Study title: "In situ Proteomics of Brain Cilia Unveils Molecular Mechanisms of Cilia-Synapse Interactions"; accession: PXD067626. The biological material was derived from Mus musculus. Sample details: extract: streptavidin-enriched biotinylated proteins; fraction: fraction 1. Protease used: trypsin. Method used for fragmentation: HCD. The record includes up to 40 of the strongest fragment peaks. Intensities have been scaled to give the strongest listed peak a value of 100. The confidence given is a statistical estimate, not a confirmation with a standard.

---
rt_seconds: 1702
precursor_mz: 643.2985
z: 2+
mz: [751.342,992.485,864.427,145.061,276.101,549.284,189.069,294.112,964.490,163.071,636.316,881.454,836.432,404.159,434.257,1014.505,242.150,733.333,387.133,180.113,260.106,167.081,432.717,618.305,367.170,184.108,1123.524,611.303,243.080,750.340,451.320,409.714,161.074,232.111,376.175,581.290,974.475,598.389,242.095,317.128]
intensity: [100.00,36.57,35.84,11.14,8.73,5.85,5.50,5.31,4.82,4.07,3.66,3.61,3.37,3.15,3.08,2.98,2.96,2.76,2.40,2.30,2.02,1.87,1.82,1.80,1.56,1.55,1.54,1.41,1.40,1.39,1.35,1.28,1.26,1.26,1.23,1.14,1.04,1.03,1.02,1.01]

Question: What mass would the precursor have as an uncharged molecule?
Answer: First m/z − 1.00728, then × 2: 1284.582 Da.

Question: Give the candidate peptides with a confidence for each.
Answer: [+304.2071]-EDSDIQMGS
Reliability: very high, 99%

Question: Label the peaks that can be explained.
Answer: 145.061 y2-H2O; 161.074 internal MG-CO; 163.071 y2; 189.069 internal MG; 232.111 internal QM-CO; 242.150 internal IQ; 260.106 internal QM; 276.101 y3-H2O; 294.112 y3; 317.128 internal QMG; 404.159 y4-H2O; 434.257 b1; 549.284 b2; 618.305 b3-H2O; 636.316 b3; 733.333 b4-H2O; 751.342 b4; 836.432 a5; 864.427 b5; 964.490 a6; 974.475 b6-H2O; 992.485 b6; 1123.524 b7

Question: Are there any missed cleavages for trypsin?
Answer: Zero.

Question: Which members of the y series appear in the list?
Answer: y2 and y3.

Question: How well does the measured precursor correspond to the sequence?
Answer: Since the calculated m/z is 643.2987, the error works out to -0.3 ppm.

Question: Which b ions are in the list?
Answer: b1, b2, b3, b4, b5, b6 and b7.